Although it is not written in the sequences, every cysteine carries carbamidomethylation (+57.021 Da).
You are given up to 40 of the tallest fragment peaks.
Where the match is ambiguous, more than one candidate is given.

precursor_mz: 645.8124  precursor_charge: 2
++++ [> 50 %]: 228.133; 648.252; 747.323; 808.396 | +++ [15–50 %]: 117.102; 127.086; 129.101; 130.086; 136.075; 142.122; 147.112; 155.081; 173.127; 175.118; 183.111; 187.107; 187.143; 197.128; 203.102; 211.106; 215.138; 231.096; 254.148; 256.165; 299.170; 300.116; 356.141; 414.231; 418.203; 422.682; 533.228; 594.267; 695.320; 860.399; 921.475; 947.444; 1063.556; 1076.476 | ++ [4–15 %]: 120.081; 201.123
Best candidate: ITESLVDDNER
Estimated confidence: 0.99
PTMs: none
Calculated monoisotopic mass: 1289.6099 Da
Bond coverage: 8 of 10
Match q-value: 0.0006
Measured neutral mass: 1289.610 Da
Residues whose order the peaks leave open: I1-T2, N9-E10
Peak labels:
| m/z | ion |
|---|---|
| 175.118 | y(1) |
| 418.203 | y(3) |
| 533.228 | y(4) |
| 648.252 | y(5) |
| 747.323 | y(6) |
| 860.399 | y(7) |
| 947.444 | y(8) |
| 1076.476 | y(9) |
| 215.138 | b(2) |
| 197.128 | b(2)-H2O |
| 187.143 | a(2) |

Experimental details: Protein cleavage by trypsin. Tandem mass spectra were obtained on Q Exactive. Charge deconvolution was applied to those fragments whose charge was readable.